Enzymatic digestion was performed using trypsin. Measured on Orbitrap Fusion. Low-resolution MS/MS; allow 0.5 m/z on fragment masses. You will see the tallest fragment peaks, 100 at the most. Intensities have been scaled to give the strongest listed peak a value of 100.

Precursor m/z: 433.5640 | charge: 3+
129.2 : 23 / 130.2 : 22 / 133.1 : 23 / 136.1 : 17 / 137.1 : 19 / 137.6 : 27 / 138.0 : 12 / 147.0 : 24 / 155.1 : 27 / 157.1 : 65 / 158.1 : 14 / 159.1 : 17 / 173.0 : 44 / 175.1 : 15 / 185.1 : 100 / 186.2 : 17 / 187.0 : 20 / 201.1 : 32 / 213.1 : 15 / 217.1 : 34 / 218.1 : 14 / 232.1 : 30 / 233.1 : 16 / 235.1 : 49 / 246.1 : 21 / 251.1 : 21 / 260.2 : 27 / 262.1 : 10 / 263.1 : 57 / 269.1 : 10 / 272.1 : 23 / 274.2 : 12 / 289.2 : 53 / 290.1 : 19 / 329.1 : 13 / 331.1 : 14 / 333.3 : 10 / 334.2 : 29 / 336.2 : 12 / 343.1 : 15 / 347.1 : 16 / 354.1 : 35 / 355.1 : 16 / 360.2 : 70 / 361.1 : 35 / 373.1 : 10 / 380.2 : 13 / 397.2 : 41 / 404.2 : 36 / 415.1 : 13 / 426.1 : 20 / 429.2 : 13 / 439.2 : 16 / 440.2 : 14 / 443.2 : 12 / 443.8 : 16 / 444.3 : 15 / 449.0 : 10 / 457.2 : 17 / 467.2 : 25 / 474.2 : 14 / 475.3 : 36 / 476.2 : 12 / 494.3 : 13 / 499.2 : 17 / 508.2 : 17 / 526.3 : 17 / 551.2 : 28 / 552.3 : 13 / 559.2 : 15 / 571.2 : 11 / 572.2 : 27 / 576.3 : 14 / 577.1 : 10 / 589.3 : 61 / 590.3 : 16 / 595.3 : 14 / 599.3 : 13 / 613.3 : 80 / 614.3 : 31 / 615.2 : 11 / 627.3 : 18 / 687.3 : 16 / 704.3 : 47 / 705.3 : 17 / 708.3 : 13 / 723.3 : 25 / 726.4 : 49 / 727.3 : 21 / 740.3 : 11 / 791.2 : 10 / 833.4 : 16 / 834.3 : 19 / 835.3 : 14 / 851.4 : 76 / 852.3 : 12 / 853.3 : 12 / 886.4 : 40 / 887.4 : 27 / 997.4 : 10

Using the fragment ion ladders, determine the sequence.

The precursor ion at m/z 433.5640 carries charge 3+, so its neutral mass is 1297.670 Da.

y series, C-terminal residue first, counted from water plus a proton (19.018):
y1 147.0: +128.0 = K/Q
y2 260.2: +113.2 = L/I
y3 397.2: +137.0 = H
y4 526.3: +129.1 = E
y5 613.3: +87.0 = S
y6 726.4: +113.1 = L/I
y7 886.4: +160.0 = C(+57.02)
Remainder from the last y ion to MH+: 412.3 = an unassigned stretch

Sequence with mass gaps: [412.3 Da]C(+57.02)LSEHL(K/Q). Each L may be isoleucine.

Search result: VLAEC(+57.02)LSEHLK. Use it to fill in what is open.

- VLAE: calculated 412.232, observed 412.3
Calculated mass 1297.670 Da; observed 1297.670 Da.

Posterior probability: 0.99
What each peak is: y1 147.0, y2 260.2, y3 397.2, y4 526.3, y5 613.3, y6 726.4, y7 886.4, y7²⁺ 443.8, b2 213.1, y3-NH3 380.2, a2 185.1, y8²⁺ or y4-H2O 508.2, y5 13C 614.3, y6 13C 727.3, y7 13C 887.4